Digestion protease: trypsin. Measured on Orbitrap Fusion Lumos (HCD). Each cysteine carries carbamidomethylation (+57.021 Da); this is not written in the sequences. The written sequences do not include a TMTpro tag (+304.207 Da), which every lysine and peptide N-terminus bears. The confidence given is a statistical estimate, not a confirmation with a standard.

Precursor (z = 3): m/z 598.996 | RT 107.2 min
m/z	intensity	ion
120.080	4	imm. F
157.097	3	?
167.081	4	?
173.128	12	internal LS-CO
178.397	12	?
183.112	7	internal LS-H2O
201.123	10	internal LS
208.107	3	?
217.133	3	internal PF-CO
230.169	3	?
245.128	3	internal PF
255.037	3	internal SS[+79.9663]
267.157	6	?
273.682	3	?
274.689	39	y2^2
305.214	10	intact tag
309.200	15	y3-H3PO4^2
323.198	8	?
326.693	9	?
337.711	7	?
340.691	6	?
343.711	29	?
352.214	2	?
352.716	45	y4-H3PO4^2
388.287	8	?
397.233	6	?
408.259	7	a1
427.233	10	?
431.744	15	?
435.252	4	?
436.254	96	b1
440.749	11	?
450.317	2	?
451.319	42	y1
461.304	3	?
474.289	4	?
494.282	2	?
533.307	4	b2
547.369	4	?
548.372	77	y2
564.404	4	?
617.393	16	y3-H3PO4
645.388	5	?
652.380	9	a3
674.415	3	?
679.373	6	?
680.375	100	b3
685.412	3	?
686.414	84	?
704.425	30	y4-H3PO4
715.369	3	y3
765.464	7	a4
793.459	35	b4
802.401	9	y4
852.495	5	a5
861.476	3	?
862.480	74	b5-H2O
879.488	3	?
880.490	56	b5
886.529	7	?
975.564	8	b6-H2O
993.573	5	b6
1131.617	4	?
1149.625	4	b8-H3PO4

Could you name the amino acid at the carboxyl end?
Lysine (K)

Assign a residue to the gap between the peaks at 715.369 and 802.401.
Difference 87.032, in line with serine (S) (residue mass 87.032).

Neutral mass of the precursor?
Take the m/z, subtract 1.00728, multiply what remains by 3, and you get 1793.966 Da.

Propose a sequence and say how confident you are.
MPFLSISS[+79.9663]PK
Match probability: 99%

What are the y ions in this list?
y1, y2, y3 and y4.

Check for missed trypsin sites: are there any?
No.

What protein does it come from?
Neuroblast differentiation-associated protein AHNAK (AHNAK, Q09666), residues 3405 to 3414.

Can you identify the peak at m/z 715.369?
m/z 715.369 is identified as y3, representing the last 3 residues (SPK), charge 1+.